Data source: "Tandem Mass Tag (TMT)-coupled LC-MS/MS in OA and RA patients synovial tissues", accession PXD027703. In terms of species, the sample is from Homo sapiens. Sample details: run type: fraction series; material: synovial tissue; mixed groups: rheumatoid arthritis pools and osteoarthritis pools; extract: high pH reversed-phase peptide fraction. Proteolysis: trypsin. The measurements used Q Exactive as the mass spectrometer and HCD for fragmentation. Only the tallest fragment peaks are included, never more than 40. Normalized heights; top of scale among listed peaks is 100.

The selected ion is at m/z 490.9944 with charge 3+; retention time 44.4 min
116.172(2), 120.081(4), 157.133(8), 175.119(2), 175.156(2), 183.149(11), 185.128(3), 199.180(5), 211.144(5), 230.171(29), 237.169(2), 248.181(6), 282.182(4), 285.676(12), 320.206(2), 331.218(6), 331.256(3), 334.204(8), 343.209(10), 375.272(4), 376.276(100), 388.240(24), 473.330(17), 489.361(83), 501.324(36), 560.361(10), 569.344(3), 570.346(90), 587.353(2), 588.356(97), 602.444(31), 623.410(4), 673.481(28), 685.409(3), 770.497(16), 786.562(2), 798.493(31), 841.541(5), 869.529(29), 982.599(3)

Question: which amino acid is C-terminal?
K = lysine.

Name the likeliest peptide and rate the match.
(+229.16)-TGISPLALIK(+229.16)
Certainty: high, 99%
Competing matches: none close

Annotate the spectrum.
m/z 157.133: internal LA-CO
m/z 183.149: internal PL-CO
m/z 185.128: internal LA
m/z 211.144: internal PL
m/z 230.171: tag ion
m/z 282.182: internal PLA
m/z 331.218: b1
m/z 376.276: y1
m/z 388.240: b2
m/z 473.330: a3
m/z 489.361: y2
m/z 501.324: b3
m/z 560.361: a4
m/z 570.346: b4-H2O
m/z 588.356: b4
m/z 602.444: y3
m/z 673.481: y4
m/z 685.409: b5
m/z 770.497: a6
m/z 786.562: y5
m/z 798.493: b6
m/z 841.541: a7
m/z 869.529: b7

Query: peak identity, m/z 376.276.
The peak at m/z 376.276 is y1: the last residue (K), charge 1+.

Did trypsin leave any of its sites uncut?
The peptide contains none.

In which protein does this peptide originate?
Apolipoprotein B-100 (APOB, P04114), residues 220 to 229.

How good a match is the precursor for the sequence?
From the calculated m/z, 490.9935, an error of +1.8 ppm follows.